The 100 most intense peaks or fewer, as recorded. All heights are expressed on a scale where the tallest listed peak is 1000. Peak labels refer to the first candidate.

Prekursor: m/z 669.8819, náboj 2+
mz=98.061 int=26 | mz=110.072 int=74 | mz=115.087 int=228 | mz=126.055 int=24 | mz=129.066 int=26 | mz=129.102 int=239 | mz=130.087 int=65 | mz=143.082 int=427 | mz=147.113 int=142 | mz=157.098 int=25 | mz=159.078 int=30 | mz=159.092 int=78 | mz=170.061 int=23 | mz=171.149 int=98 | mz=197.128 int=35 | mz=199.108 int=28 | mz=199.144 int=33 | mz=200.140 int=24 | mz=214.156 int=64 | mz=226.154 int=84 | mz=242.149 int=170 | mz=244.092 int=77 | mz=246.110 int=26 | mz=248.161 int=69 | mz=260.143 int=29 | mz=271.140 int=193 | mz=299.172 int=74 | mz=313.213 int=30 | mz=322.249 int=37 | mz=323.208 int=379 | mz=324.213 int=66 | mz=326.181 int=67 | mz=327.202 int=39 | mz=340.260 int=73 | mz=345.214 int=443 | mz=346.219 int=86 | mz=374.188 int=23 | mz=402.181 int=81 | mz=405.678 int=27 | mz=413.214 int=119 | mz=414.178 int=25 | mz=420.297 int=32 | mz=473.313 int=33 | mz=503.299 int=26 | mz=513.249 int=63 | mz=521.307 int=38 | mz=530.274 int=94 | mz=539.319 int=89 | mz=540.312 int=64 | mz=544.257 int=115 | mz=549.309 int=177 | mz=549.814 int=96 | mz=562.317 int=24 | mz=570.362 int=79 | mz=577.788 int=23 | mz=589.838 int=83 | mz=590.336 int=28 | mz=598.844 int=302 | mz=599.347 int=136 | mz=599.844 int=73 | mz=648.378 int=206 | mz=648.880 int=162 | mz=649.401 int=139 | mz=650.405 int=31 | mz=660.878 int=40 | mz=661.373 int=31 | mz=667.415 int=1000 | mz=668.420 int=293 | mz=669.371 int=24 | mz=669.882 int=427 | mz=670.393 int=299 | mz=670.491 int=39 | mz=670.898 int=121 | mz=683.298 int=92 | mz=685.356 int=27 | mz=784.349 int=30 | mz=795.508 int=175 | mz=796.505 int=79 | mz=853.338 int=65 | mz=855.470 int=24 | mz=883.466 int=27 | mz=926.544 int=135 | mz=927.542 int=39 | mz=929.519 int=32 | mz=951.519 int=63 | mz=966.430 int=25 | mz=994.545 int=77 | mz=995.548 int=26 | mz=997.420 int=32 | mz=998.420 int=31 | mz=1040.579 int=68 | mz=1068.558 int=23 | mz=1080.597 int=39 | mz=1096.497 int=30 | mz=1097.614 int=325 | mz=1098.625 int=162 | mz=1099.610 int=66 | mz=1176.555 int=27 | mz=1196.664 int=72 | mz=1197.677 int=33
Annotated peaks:
| m/z | ion |
|---|---|
| 115.087 | a1 |
| 129.102 | y1-H2O |
| 130.087 | y1-NH3 |
| 143.082 | b1 |
| 147.113 | y1 |
| 157.098 | VG internal |
| 199.108 | PT internal |
| 214.156 | a2 |
| 226.154 | KP internal |
| 242.149 | b2 |
| 248.161 | y2 |
| 260.143 | MK internal |
| 271.140 | VGN internal |
| 299.172 | b3 |
| 323.208 | KPP internal |
| 324.213 | KPP internal M+1 |
| 327.202 | y3-H2O |
| 345.214 | y3 |
| 346.219 | y3 M+1 |
| 374.188 | NMK internal |
| 402.181 | VGNM internal |
| 413.214 | b4 |
| 473.313 | y4 |
| 521.307 | PPKPT internal |
| 540.312 | y10-H2O^2+ |
| 544.257 | b5 |
| 549.309 | y10^2+ |
| 549.814 | y10^2+ M+1 |
| 570.362 | y5 |
| 589.838 | y11-H2O^2+ |
| 590.336 | y11-H2O^2+ M+1 |
| 598.844 | y11^2+ |
| 599.347 | y11^2+ M+1 |
| 599.844 | y11^2+ M+2 |
| 649.401 | y6-H2O |
| 650.405 | y6-H2O M+1 |
| 660.878 | p-H2O^2+ |
| 667.415 | y6 |
| 668.420 | y6 M+1 |
| 669.882 | p^2+ |
| 795.508 | y7 |
| 796.505 | y7 M+1 |
| 926.544 | y8 |
| 927.542 | y8 M+1 |
| 994.545 | b9 |
| 995.548 | b9 M+1 |
| 1040.579 | y9 |
| 1080.597 | y10-NH3 |
| 1097.614 | y10 |
| 1098.625 | y10 M+1 |
Assignment: [Carbamyl]-VVGNMKPPKPTK
Estimated probability: 99%
Precursor error: +0.2 ppm
Share of listed intensity explained: 73%
Bonds covered: 11 of 11
Protein match: Transcriptional repressor CTCF (CTCF, P49711)
Position in protein: 245-256
Species: Homo sapiens
Residues whose order the peaks leave open: none

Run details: Organism: Homo sapiens. Sample conditions: strain: U2OS; treatment: hydroxyurea; time: 24 h; extract: His10-SUMO-2 conjugate purification (denaturing). The digest was prepared with trypsin. The fragmentation method was HCD.